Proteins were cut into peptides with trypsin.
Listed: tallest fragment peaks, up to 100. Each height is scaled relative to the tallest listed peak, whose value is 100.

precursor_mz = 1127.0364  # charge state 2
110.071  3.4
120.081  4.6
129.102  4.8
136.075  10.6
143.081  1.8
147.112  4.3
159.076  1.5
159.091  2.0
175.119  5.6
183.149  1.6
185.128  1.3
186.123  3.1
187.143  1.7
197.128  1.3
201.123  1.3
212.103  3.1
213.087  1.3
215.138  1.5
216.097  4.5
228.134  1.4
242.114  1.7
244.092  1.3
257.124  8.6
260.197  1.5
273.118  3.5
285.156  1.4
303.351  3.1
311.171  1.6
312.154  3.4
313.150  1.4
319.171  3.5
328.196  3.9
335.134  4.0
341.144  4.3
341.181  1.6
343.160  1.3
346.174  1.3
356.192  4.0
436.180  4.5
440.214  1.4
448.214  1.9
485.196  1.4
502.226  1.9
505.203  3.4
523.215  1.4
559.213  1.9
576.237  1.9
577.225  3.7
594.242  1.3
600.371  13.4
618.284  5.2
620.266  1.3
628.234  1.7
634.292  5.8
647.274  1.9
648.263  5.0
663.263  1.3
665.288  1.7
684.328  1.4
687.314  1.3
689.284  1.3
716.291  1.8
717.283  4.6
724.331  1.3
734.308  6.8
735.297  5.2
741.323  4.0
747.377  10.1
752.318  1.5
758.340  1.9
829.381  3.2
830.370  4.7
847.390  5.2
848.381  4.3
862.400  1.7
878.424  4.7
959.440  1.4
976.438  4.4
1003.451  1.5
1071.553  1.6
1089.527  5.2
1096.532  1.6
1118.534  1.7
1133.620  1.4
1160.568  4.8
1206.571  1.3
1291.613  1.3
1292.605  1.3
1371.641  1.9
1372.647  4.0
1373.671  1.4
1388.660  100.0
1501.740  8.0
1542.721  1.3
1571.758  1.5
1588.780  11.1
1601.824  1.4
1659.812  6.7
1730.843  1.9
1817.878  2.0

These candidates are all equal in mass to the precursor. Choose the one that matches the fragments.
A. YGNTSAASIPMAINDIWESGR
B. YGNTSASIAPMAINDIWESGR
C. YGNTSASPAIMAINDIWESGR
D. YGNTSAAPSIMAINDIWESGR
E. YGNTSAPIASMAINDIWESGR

The answer is YGNTSAASIPMAINDIWESGR, option A.

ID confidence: 99%
Assigned peaks: 136.08: Y immonium; 143.08: AA internal; 159.08: SA internal; 159.09: W immonium; 175.12: y(1); 185.13: AI internal; 201.12: SI internal; 216.10: NT internal; 228.13: IN internal; 273.12: GNT internal; 319.17: y(3); 335.13: b(3); 343.16: IND internal; 436.18: b(4); 448.21: y(4); 505.20: b(5)-18; 523.22: b(5); 576.24: b(6)-18; 577.23: b(6)-17; 634.29: y(5); 647.27: b(7)-18; 648.26: b(7)-17; 665.29: b(7); 734.31: b(8)-18; 735.30: b(8)-17; 747.38: y(6); 752.32: b(8); 847.39: b(9)-18; 848.38: b(9)-17; 862.40: y(7); 976.44: y(8); 1089.53: y(9); 1160.57: y(10); 1291.61: y(11); 1292.61: y(11) iso1; 1371.64: y(12)-17; 1388.66: y(12); 1501.74: y(13); 1571.76: y(14)-17; 1588.78: y(14); 1659.81: y(15); 1730.84: y(16); 1817.88: y(17)